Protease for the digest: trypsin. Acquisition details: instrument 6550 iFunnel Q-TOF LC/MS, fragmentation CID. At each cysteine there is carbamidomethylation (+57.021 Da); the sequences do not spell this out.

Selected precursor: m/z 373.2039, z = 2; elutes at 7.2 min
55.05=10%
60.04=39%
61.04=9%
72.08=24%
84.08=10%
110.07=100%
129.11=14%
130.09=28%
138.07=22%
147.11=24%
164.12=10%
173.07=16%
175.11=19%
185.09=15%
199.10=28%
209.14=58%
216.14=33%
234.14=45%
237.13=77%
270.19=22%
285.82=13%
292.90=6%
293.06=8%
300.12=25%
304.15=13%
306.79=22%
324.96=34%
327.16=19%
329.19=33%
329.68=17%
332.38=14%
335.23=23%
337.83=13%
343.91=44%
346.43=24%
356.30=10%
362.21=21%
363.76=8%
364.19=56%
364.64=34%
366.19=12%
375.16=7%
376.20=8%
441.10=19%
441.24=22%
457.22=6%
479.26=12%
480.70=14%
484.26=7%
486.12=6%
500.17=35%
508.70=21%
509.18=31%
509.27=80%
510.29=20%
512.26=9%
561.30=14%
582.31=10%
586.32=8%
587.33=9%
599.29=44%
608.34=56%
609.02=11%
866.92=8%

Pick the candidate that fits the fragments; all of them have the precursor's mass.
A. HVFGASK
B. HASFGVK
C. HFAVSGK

Option A. A count of matched b and y ions gives 8 for A, 3 for B and 3 for C.

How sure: firm
Labelled peaks:
| m/z | ion |
|---|---|
| 60.04 | immonium S |
| 72.08 | immonium V |
| 110.07 | immonium H |
| 130.09 | y_1-NH3 |
| 147.11 | y_1 |
| 209.14 | a_2 |
| 234.14 | y_2 |
| 237.13 | b_2 |
| 362.21 | y_4 |
| 364.19 | prec-H2O 2+ |
| 366.19 | b_3-H2O |
| 484.26 | a_5 |
| 509.27 | y_5 |
| 512.26 | b_5 |
| 599.29 | b_6 |
| 608.34 | y_6 |